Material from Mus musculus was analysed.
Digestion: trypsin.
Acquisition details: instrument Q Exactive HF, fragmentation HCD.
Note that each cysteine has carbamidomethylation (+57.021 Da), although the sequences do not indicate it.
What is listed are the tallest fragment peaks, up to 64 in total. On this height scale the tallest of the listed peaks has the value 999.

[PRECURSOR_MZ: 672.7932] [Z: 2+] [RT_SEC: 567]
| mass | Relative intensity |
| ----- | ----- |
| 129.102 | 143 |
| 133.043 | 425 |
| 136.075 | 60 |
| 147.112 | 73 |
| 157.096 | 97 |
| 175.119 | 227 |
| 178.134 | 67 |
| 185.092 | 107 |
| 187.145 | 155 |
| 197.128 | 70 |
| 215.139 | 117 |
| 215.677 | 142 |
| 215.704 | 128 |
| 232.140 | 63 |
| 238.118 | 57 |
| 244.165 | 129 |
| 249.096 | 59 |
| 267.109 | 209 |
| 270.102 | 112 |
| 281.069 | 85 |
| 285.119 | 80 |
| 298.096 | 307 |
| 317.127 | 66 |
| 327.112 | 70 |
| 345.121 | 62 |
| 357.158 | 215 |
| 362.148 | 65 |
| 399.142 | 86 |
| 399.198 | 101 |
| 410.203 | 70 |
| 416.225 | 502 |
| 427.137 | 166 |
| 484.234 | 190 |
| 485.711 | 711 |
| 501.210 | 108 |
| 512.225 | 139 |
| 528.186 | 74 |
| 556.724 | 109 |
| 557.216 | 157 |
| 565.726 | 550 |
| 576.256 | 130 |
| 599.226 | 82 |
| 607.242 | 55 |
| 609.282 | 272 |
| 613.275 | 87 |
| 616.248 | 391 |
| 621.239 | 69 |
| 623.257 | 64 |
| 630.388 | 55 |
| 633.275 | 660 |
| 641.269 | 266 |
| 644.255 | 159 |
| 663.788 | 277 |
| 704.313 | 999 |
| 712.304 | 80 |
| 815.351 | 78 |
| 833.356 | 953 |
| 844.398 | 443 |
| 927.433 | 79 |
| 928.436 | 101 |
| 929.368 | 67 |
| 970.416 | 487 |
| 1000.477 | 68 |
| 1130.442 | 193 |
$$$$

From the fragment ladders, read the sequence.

Since the precursor at m/z 672.7932 has charge 2+, its neutral mass is 1343.572 Da.

y series, read from the C-terminus, beginning at water plus a proton (19.018):
y1 175.119: +156.101 = R
y2 232.140: +57.021 = G
y4 416.225: +184.085 = maybe P + S; order not shown
y5 576.256: +160.031 = C(+57.02)
y6 633.275: +57.019 = G
y7 704.313: +71.038 = A
y8 833.356: +129.043 = E
y9 970.416: +137.060 = H
y10 1130.442: +160.026 = C(+57.02)
Delta mass, final y ion to intact peptide (MH+): 214.14 = maybe L/I + T; order not shown

b-ion series, N-terminus onward, starting at 1.007 (a proton):
b2 215.139: +214.132 = maybe L/I + T; order not shown
b4 512.225: +297.086 = maybe C(+57.02) + H; order not shown
b5 641.269: +129.044 = E
b6 712.304: +71.035 = A
b8 929.368: +217.064 = maybe C(+57.02) + G; order not shown

Result: [214.132 Da]CHEAGC[184.085 Da]GR, incomplete where a mass is shown.

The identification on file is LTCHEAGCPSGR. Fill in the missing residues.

The gap of 214.132 is LT, calculated 214.132.
The gap of 184.085 is PS, calculated 184.085.
Whole peptide: calculated 1343.571 Da, measured 1343.572.

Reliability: 99%
Assignments: 133.043 (immonium C(cam)), 157.096 (int(PS-CO)), 175.119 (y1), 185.092 (int(PS)), 187.145 (a2), 197.128 (b2-H2O), 215.139 (b2), 232.140 (y2), 249.096 (int(HE-H2O)), 267.109 (int(HE)), 270.102 (int(CH-CO)), 298.096 (int(CH)), 327.112 (int(CPS-H2O)), 345.121 (int(CPS)), 357.158 (b3-H2O), 399.142 (int(TCH)), 399.198 (y4-NH3), 416.225 (y4), 427.137 (int(CHE)), 484.234 (a4), 485.711 (y9 2+), 512.225 (b4), 528.186 (int(TCHE)), 556.724 (y10-H2O 2+), 565.726 (y10 2+), 576.256 (y5), 607.242 (y11-H2O 2+), 613.275 (a5), 616.248 (y11 2+), 623.257 (b5-H2O), 633.275 (y6), 641.269 (b5), 663.788 (prec-H2O 2+), 704.313 (y7), 712.304 (b6), 815.351 (y8-H2O), 833.356 (y8), 929.368 (b8), 970.416 (y9), 1130.442 (y10)